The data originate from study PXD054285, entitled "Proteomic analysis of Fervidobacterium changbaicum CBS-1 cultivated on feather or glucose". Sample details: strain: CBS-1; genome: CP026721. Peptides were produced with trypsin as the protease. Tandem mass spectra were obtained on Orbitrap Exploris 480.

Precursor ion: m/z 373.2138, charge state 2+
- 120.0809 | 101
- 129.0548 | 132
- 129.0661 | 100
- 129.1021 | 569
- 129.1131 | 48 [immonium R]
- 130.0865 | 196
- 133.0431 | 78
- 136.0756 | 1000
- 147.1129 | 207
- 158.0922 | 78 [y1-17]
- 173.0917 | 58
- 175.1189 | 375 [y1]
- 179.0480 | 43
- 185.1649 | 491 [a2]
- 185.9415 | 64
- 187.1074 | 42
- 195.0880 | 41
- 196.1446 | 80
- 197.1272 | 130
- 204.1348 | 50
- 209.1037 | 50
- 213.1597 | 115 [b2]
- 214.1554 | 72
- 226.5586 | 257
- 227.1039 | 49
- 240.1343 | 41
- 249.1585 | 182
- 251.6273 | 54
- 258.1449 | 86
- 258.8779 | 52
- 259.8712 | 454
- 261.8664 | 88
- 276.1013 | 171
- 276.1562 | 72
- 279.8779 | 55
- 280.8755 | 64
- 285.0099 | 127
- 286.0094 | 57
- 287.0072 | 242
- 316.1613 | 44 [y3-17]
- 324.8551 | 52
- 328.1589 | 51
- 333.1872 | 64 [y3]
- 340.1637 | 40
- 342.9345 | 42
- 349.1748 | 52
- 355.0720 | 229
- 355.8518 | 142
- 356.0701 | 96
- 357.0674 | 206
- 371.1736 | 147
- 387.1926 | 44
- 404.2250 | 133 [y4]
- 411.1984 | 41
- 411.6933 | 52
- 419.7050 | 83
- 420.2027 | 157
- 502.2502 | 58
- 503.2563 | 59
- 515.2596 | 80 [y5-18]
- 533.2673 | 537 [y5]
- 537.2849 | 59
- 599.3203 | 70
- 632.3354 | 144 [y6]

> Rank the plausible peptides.
LVEAASR [98%]

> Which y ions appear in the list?
y1, y3, y4, y5 and y6.